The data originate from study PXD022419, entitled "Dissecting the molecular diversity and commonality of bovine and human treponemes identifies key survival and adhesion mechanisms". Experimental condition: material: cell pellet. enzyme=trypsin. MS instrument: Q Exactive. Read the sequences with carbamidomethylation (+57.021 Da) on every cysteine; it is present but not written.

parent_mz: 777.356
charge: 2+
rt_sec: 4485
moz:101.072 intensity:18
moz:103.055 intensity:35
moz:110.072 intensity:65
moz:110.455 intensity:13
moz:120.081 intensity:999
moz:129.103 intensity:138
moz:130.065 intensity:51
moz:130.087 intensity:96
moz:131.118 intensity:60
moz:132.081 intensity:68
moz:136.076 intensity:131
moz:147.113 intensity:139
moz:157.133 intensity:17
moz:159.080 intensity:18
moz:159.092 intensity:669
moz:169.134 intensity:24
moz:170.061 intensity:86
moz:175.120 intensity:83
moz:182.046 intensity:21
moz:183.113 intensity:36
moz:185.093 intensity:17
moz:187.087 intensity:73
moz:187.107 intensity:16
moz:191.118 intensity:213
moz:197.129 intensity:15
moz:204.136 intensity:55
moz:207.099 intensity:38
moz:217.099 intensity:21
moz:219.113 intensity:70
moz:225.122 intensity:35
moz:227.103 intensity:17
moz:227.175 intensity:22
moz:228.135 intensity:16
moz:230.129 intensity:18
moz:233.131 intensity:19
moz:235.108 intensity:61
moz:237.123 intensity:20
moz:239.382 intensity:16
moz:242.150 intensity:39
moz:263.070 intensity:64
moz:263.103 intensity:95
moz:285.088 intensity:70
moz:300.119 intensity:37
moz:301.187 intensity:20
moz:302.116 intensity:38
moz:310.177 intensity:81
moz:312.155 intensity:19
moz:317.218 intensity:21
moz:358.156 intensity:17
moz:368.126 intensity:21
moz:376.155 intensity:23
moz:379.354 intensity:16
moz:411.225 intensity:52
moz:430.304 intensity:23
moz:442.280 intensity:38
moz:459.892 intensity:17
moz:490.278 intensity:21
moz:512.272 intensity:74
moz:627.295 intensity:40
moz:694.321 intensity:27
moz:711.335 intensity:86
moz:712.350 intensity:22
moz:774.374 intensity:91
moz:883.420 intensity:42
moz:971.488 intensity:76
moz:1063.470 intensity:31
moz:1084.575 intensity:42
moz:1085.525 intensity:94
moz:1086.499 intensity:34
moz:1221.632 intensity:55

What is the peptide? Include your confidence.
FAWDM[+15.9949]LFDTTYK
ID confidence: secure, 99%
Runners-up: none found

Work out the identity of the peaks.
{"imm(F)": 120.08, "imm(W)": 159.09, "a2+": 191.12, "y1+": 147.11, "y1-H2O+": 129.10, "imm(Y)": 136.08, "y1-NH3+": 130.09, "int. FD": 263.10, "y9-CH4SO+": 1085.53, "y6+": 774.37, "y2+": 310.18, "y4+": 512.27, "b2+": 219.11, "int. DM[+15.9949]": 263.07, "int. FD-CO": 235.11, "y3+": 411.23, "y5+": 627.30, "int. WD": 302.12, "int. DM[+15.9949]L": 376.16}

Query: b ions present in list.
b2.